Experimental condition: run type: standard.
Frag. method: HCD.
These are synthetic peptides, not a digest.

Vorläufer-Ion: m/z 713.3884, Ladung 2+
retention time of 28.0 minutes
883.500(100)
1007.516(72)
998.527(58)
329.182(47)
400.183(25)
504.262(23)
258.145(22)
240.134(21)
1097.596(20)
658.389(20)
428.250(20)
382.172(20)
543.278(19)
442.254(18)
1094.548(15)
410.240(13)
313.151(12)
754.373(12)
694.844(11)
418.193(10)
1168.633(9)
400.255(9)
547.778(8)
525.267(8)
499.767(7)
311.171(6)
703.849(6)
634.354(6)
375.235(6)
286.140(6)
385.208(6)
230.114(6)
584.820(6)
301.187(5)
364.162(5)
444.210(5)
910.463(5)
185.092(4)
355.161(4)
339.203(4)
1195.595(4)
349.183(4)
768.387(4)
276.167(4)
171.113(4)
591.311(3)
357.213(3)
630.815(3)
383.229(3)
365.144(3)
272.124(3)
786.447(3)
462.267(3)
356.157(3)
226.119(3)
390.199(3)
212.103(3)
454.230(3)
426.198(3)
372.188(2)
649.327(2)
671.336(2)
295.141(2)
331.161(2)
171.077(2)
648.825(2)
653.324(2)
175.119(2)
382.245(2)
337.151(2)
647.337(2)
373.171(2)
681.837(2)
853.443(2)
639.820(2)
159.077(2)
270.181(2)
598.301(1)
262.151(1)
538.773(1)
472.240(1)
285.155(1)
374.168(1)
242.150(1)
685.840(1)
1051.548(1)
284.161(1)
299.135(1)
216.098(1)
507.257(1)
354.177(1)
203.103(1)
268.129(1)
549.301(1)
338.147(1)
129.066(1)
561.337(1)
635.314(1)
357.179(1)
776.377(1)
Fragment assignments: [(175.119, "y1 +R"), (276.167, "y2 +T"), (375.235, "y3 +V"), (561.337, "y5 +SV"), (658.389, "y6 +P"), (786.447, "y7 +Q"), (883.500, "y8 +P"), (442.254, "y8++"), (998.527, "y9 +D"), (499.767, "y9++"), (1097.596, "y10 +V"), (549.301, "y10++"), (1168.633, "y11 +A"), (584.820, "y11++"), (634.354, "y12++ +V"), (159.077, "b2 +AS"), (258.145, "b3 +V"), (329.182, "b4 +A"), (428.250, "b5 +V"), (543.278, "b6 +D"), (768.387, "b8 +PQ"), (1051.548, "b11 +PSV"), (240.134, "b3-H2O"), (311.171, "b4-H2O"), (410.240, "b5-H2O"), (525.267, "b6-H2O"), (301.187, "a4"), (400.255, "a5"), (171.113, "int. VA"), (185.092, "int. PS"), (226.119, "int. PQ"), (270.181, "int. VAV"), (284.161, "int. PSV"), (286.140, "int. AVD"), (295.141, "int. QPS-H2O"), (313.151, "int. QPS"), (357.213, "int. SVAV"), (383.229, "int. PSVV"), (385.208, "int. VAVD")]
Suggested sequence: ASVAVDPQPSVVTR (high, 99%)
Calculated monoisotopic mass: 1424.7623 Da
Backbone bonds with an ion: 11 of 13
Observed mass: 1424.762 Da
Order taken from the database: A1-S2, S10-V11
Probably co-isolated: GATTSPGVYELSSR [z=2] - b2 129.066, b3 230.114, y2 262.151, b4 331.161, y3 349.183, b5 418.193, y4 462.267, y5 591.311, b8 671.336, y6 754.373, y7 853.443, y8 910.463, y9 1007.516, y10 1094.548, y11 1195.595